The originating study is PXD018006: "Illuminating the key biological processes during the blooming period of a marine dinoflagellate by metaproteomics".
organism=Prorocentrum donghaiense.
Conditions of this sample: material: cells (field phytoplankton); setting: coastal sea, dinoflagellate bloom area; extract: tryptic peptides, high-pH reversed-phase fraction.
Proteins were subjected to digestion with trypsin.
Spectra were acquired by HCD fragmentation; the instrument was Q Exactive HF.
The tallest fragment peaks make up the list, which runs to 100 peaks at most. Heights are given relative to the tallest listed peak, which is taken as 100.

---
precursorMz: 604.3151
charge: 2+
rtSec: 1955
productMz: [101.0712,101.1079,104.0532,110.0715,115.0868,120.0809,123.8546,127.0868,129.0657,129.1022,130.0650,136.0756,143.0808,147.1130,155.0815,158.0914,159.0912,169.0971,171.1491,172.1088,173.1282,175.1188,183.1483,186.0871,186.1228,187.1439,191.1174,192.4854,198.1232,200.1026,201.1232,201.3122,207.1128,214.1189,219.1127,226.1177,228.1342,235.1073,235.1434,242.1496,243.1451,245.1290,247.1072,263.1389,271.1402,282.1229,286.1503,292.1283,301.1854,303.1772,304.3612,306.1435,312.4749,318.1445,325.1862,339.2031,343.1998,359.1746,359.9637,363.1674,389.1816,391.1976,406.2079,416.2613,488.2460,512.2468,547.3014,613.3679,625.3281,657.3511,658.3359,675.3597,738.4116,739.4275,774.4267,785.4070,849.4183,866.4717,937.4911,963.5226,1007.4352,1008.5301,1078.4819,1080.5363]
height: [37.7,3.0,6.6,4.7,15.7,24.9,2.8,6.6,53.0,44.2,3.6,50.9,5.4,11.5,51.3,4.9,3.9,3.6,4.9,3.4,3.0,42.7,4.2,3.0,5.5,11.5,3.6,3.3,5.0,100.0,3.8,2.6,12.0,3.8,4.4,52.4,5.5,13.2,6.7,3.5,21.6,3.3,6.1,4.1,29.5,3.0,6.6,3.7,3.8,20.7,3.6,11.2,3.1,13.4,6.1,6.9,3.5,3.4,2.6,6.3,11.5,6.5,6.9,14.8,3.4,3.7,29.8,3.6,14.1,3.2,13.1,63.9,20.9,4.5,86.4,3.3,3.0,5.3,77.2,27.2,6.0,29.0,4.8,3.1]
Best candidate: GAAAYVQMIQR
Probability: 99%
PTMs: none
Monoisotopic mass: 1206.6179 Da
Precursor mass error: -1.9 ppm
Bonds covered: 9 of 10
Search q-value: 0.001
Measured neutral mass: 1206.616 Da
Stretches of unproven order: G1-A2
Ions assigned:
101.0712: a2
104.0532: immonium M
115.0868: internal AA-CO
129.0657: b2
136.0756: immonium Y
143.0808: internal AA
158.0914: y1-NH3
172.1088: a3
175.1188: y1
200.1026: b3
207.1128: internal AY-CO
214.1189: internal AAA
228.1342: internal VQ
235.1073: internal AY
235.1434: internal YV-CO
242.1496: internal IQ
243.1451: a4
263.1389: internal YV
271.1402: b4
286.1503: y2-NH3
303.1772: y2
306.1435: internal AAY
359.1746: internal VQM
391.1976: internal YVQ
416.2613: y3
547.3014: y4
658.3359: y5-NH3
675.3597: y5
774.4267: y6
937.4911: y7
1008.5301: y8